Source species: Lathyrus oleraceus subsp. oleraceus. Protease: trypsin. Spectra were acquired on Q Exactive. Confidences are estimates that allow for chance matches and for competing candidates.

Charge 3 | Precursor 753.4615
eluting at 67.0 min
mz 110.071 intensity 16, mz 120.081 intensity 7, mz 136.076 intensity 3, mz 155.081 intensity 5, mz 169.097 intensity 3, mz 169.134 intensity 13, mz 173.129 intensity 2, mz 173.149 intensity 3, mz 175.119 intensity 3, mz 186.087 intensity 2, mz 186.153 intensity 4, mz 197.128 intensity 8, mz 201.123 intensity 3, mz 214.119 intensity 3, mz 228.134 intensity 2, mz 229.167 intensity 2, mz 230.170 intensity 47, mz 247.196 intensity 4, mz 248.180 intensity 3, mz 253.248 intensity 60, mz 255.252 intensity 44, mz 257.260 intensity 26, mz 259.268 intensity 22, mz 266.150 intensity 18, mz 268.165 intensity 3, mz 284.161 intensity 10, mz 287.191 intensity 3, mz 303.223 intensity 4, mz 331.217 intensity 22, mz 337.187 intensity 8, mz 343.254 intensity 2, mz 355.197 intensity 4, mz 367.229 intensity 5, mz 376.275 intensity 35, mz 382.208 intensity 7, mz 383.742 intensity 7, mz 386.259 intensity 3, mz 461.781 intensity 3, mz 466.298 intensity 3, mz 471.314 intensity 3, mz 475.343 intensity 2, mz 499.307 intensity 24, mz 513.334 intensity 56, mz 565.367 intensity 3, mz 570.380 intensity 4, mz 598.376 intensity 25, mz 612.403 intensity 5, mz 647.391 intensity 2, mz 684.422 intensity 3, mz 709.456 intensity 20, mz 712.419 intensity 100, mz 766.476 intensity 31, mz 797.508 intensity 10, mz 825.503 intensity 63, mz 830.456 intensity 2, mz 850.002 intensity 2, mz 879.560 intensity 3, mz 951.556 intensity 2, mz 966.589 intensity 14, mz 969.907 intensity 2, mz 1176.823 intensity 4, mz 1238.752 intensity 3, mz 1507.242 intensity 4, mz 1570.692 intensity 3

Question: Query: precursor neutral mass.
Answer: With 1.00728 as the proton mass, (m/z − 1.00728) × 3 = 2257.363 Da.

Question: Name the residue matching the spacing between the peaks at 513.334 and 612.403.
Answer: Spacing 99.069 -> valine (V), residue mass 99.068.

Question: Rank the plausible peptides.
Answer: (tmt)-TPAVNIPVSAISIGPVHK(tmt)
Estimated confidence: 0.99
Alternative assignments: none found

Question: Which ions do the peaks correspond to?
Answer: 712.419 is b5 | 825.503 is b6 | 513.334 is y2 | 230.170 is tag ion | 376.275 is y1 | 766.476 is y5 | 598.376 is b4 | 499.307 is b3 | 331.217 is b1 | 709.456 is y4 | 266.150 is PVS-H2O internal | 110.071 is H immonium | 966.589 is y7 | 169.134 is PV-CO internal | 284.161 is PVS internal | 797.508 is a6 | 197.128 is PV internal | 383.742 is y5^2 | 382.208 is PAVN internal | 612.403 is y3 | 155.081 is GP internal | 355.197 is PVSA internal | 303.223 is a1 | 570.380 is a4 | 169.097 is PA internal | 684.422 is a5 | 879.560 is y6 | 471.314 is a3 | 214.119 is VN internal | 201.123 is IS internal | 268.165 is PAV internal | 228.134 is NI internal | 173.129 is IS-CO internal

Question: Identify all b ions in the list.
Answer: b1, b3, b4, b5 and b6.

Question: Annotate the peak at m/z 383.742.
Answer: m/z 383.742 is identified as y5^2, representing the last 5 residues (GPVHK), charge 2+.